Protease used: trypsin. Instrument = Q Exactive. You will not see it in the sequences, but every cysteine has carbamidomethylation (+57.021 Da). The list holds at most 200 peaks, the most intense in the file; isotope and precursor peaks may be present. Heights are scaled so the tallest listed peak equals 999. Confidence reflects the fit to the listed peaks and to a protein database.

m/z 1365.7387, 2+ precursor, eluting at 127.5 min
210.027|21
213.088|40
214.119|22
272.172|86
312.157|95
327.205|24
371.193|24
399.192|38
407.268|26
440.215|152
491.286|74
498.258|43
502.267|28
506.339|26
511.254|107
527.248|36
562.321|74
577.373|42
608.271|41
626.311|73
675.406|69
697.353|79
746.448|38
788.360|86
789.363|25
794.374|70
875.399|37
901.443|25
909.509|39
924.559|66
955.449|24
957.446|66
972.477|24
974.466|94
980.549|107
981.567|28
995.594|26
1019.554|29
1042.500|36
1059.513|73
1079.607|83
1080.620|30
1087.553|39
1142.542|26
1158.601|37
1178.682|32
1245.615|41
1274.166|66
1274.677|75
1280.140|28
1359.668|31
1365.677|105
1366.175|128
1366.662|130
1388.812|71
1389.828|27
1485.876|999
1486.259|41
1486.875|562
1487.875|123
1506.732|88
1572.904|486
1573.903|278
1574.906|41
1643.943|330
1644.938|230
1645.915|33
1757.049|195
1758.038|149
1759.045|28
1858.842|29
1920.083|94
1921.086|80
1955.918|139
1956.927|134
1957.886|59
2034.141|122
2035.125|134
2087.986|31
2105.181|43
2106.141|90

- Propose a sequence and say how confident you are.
  VSPDVQANYLASPPLVVAYALAGSVTK
Estimated confidence: 99%

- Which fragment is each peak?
  213.088 [int(PD)], 312.157 [int(PDV)], 371.193 [a_4], 399.192 [b_4], 407.268 [int(PPLV)], 440.215 [int(PDVQ)], 491.286 [y_5], 498.258 [b_5], 506.339 [int(PPLVV)], 511.254 [int(PDVQA)], 562.321 [y_6], 577.373 [int(PPLVVA)], 626.311 [b_6], 675.406 [y_7], 697.353 [b_7], 746.448 [y_8], 794.374 [b_8-17], 909.509 [y_9], 957.446 [b_9-17], 974.466 [b_9], 980.549 [y_10], 1079.607 [y_11], 1080.620 [y_11 isotope], 1087.553 [b_10], 1158.601 [b_11], 1178.682 [y_12], 1245.615 [b_12], 1388.812 [y_14], 1485.876 [y_15], 1486.875 [y_15 isotope], 1487.875 [y_15 2nd isotope], 1572.904 [y_16], 1573.903 [y_16 isotope], 1574.906 [y_16 2nd isotope], 1643.943 [y_17], 1644.938 [y_17 isotope], 1757.049 [y_18], 1758.038 [y_18 isotope], 1759.045 [y_18 2nd isotope], 1920.083 [y_19], 1921.086 [y_19 isotope], 2034.141 [y_20], 2105.181 [y_21]

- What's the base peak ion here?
  What appears at m/z 1485.876 is y_15, namely the last 15 residues (PPLVVAYALAGSVTK), charge 1+.